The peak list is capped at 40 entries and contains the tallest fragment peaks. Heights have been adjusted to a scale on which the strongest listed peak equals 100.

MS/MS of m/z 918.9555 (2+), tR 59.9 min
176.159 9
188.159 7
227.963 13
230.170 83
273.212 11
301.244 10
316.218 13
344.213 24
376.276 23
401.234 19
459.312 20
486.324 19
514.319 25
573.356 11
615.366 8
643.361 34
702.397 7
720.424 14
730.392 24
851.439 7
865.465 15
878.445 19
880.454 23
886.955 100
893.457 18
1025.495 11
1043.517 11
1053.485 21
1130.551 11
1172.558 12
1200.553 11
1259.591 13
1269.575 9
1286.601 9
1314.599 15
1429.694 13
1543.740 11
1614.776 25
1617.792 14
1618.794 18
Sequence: [TMT6plex]-NGLESYC[Carbamidomethyl]FNM[Oxidation]K[TMT6plex] (99%)
Formula: C74[13C]8H127N17[15N]2O24S2
Monoisotopic mass: 1835.8952 Da
Intensity explained: 80%
Bonds covered: 10 of 10
Protein: Heat shock 70 kDa protein cognate 4 (Hsc70-4, P11147)
Protein positions: 540-550
Species: Drosophila melanogaster
Precursor neutral mass: 1835.896 Da
Ion assignments: 886.955 is precursor-CH4SO++ | 230.170 is tag ion | 643.361 is b4 | 514.319 is b3 | 344.213 is b1 | 730.392 is b5 | 376.276 is y1 | 880.454 is y5-CH4SO | 1053.485 is b7 | 459.312 is y2-CH4SO | 401.234 is b2 | 486.324 is a3 | 893.457 is b6 | 1314.599 is b9 | 865.465 is a6 | 720.424 is y4-CH4SO | 316.218 is a1 | 1429.694 is y10-CH4SO | 1259.591 is y8-CH4SO | 1172.558 is a8 | 573.356 is y3-CH4SO | 1130.551 is y7-CH4SO | 1200.553 is b8 | 1025.495 is a7 | 1043.517 is y6-CH4SO | 1286.601 is a9 | 615.366 is a4 | 702.397 is a5

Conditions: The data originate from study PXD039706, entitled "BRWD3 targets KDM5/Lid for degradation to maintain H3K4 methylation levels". The sample was obtained from Drosophila melanogaster. Sample details: material: embryos; time: 18-24 h after egg laying; extract: anti-HA immunoprecipitation; mixed conditions: BRWD3-HA IP and Oregon-R control IP, 3 replicates each. Protein digestion was performed with trypsin. MS instrument: Orbitrap Fusion | fragmentation: HCD.